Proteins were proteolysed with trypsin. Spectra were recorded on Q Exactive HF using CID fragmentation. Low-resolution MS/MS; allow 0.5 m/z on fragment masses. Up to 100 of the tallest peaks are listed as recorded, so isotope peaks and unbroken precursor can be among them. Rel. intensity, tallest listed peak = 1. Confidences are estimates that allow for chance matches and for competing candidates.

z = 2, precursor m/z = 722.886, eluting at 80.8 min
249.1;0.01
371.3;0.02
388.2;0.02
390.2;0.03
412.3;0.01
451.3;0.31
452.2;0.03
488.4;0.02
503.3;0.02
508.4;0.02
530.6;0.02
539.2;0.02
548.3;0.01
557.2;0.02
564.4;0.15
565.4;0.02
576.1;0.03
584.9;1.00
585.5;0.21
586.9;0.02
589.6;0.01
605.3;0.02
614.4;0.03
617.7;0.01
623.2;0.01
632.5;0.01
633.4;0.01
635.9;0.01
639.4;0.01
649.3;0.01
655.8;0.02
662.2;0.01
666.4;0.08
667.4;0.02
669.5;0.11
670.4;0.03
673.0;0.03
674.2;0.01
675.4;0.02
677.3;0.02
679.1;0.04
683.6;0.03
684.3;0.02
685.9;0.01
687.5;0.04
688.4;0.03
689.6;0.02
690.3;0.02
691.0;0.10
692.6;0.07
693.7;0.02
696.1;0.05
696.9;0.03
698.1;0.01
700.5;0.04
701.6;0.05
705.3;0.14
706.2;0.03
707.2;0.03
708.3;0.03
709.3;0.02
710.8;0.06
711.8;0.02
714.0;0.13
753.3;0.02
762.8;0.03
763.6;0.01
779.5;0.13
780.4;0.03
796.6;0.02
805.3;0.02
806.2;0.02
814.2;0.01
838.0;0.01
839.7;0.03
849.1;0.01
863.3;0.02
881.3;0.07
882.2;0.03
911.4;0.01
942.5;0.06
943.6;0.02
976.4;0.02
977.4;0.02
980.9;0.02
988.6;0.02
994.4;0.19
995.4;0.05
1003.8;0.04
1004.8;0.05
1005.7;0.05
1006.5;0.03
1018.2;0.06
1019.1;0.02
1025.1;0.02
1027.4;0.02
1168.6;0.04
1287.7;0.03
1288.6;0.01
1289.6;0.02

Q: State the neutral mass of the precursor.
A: A neutral mass of 1443.757 Da follows from (m/z − 1.00728) × 2.

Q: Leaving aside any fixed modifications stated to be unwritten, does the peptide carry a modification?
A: Yes. On the peptide: a TMTpro tag on K9.

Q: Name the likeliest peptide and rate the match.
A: FEPEYSQIK[TMTpro]
Probability correct: 0.99

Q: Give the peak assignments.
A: y(1) +K[TMTpro] at 451.3, y(2) +I at 564.4, y(3) +Q at 692.6, y(4) +S at 779.5, y(5) +Y at 942.5, y(7) +PE at 1168.6, y(7)++ at 584.9, b(5) at 666.4, b(6) +S at 753.3, b(7) +Q at 881.3, b(8) +I at 994.4, b(8)-H2O at 976.4, precursor-H2O++ at 714.0, y(1) 13C at 452.2, y(2) 13C at 565.4, b(5) 13C at 667.4, y(3) 13C at 693.7, y(4) 13C at 780.4, b(7) 13C at 882.2, y(5) 13C at 943.6, b(8) 13C at 995.4

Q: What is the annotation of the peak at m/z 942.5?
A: The peak at m/z 942.5 is y(5): the last 5 residues (YSQIK), charge 1+.